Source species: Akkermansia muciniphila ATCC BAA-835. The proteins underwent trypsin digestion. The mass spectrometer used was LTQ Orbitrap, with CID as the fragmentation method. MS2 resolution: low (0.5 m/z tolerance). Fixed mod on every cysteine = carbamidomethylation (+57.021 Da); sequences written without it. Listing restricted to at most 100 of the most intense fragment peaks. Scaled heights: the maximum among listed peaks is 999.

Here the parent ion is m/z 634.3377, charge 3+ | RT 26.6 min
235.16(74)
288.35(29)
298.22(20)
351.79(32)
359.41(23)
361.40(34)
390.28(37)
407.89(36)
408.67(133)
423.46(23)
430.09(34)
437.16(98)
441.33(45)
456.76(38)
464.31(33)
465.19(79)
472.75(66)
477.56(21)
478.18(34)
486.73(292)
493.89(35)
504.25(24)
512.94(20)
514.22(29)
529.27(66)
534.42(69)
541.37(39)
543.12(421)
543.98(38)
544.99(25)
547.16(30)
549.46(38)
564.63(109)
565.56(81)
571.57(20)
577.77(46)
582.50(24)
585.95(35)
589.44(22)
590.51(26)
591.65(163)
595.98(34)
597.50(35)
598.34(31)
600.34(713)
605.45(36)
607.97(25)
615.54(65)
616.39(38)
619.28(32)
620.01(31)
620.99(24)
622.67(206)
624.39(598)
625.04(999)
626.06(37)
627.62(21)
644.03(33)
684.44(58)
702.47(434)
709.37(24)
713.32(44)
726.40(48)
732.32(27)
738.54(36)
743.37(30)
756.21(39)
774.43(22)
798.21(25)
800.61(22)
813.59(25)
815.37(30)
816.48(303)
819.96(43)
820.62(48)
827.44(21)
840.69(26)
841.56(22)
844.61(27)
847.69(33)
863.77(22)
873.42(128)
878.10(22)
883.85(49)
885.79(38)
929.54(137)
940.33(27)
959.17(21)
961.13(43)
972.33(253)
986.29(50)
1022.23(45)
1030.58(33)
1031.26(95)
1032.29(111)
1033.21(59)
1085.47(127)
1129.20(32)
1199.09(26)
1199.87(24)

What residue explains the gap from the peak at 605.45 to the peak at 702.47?
Delta = 97.02; match: proline (P) (residue mass 97.05).

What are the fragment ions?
[(390.28, "y3 +SQR"), (504.25, "y4 +N"), (605.45, "y5 +T"), (702.47, "y6 +P"), (816.48, "y7 +N"), (408.67, "y7 2+"), (929.54, "y8 +I"), (541.37, "b5"), (726.40, "b7 +GQ"), (873.42, "b8 +F"), (437.16, "b8 2+"), (972.33, "b9 +V"), (486.73, "b9 2+"), (1085.47, "b10 +I"), (543.12, "b10 2+"), (600.34, "b11 2+ +N")]

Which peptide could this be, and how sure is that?
VGRIDGQFVINPTNSQR (99%)

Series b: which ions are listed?
b5, b7, b8, b9, b10 and b11.

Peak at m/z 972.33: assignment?
The signal at m/z 972.33 is annotated b9: the first 9 residues (VGRIDGQFV), charge 1+.

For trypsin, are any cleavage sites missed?
1 altogether: after R3.

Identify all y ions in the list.
y3, y4, y5, y6, y7 and y8.